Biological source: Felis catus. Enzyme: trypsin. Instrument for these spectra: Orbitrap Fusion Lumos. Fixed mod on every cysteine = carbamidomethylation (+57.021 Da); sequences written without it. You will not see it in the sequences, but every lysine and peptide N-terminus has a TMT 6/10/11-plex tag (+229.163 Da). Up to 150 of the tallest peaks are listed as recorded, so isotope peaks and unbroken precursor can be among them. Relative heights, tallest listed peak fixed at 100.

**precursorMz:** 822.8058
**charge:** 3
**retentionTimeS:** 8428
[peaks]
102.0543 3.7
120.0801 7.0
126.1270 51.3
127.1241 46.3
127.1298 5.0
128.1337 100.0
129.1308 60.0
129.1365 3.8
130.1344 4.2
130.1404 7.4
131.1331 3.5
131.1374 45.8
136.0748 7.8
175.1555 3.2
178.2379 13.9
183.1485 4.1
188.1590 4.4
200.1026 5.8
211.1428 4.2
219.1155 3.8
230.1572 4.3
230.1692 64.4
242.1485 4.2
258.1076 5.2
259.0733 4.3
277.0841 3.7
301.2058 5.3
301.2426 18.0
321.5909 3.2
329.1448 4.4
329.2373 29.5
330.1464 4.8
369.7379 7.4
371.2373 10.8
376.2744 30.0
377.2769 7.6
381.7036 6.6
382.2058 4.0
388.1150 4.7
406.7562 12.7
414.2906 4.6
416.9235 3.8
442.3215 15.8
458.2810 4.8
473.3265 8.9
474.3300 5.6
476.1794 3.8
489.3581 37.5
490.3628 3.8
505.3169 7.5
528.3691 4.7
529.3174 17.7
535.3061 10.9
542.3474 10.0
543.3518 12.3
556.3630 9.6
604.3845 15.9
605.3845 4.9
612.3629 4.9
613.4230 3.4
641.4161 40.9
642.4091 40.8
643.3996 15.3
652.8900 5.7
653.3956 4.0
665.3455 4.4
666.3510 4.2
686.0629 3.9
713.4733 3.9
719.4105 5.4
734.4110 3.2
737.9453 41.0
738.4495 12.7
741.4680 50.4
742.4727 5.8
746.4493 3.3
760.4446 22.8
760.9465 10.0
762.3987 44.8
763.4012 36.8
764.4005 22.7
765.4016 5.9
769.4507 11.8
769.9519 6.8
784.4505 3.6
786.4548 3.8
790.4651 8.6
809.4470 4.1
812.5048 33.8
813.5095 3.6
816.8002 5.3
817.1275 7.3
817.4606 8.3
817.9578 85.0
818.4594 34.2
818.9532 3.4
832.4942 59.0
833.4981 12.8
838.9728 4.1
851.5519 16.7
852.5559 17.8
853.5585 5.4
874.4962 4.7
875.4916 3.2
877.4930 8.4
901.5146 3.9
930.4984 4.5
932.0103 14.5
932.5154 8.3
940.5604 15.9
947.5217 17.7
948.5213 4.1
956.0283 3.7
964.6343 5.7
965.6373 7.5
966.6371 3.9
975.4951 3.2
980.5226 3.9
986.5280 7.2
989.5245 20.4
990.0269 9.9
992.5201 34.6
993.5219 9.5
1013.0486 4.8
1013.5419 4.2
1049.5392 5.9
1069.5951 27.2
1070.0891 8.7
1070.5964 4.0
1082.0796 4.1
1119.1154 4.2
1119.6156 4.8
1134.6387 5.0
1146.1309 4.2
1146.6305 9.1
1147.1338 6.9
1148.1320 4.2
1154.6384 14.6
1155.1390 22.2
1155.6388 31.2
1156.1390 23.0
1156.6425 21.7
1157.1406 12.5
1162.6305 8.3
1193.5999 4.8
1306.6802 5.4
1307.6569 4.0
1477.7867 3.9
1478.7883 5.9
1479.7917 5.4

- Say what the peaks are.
  F immonium (120.08) | reporter (126.13) | reporter (127.12) | reporter (127.13) | reporter (128.13) | reporter (129.13) | reporter (129.14) | reporter (130.13) | reporter (130.14) | reporter (131.13) | reporter (131.14) | tag ion (230.17) | a_1 (301.24) | b_1 (329.24) | y_1 (376.27) | y_1 iso1 (377.28) | b_2 (442.32) | y_2 (489.36) | y_2 iso1 (490.36) | a_3 (528.37) | b_3 (556.36) | y_3 (604.38) | y_3 iso1 (605.38) | b_4 (643.40) | y_7++ (652.89) | y_7++ iso1 (653.40) | y_4 (719.41) | y_9++ (737.95) | y_9++ iso1 (738.45) | b_10++ (760.44) | b_10++ iso1 (760.95) | y_10-H2O++ (786.45) | b_5 (790.47) | b_11-NH3++ (809.45) | p-H2O+++ (816.80) | p-H2O+++ iso1 (817.13) | p-H2O+++ iso2 (817.46) | b_11++ (817.96) | b_11++ iso1 (818.46) | y_5 (832.49) | y_5 iso1 (833.50) | y_11++ (838.97) | b_12++ (874.50) | b_6 (877.49) | y_6-NH3 (930.50) | b_13++ (932.01) | b_13++ iso1 (932.52) | y_6 (947.52) | y_6 iso1 (948.52) | y_13++ (956.03) | b_7-NH3 (975.50) | b_14-H2O++ (980.52) | b_14++ (989.52) | b_14++ iso1 (990.03) | b_7 (992.52) | b_7 iso1 (993.52) | y_14++ (1013.05) | y_14++ iso1 (1013.54) | b_8 (1049.54) | y_15++ (1069.60) | y_15++ iso1 (1070.09) | y_15++ iso2 (1070.60) | a_9 (1134.64) | b_9 (1162.63)

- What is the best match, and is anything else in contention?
  VLNSFSDGLKN(+0.98)IDDLK
Chance of being right: 99%
Not ruled out: nothing close

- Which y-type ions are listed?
  y1, y2, y3, y4, y5, y6, y7, y9, y11, y13, y14 and y15.

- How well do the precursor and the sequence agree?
  We calculate m/z 822.8068, so the error is -1.2 ppm.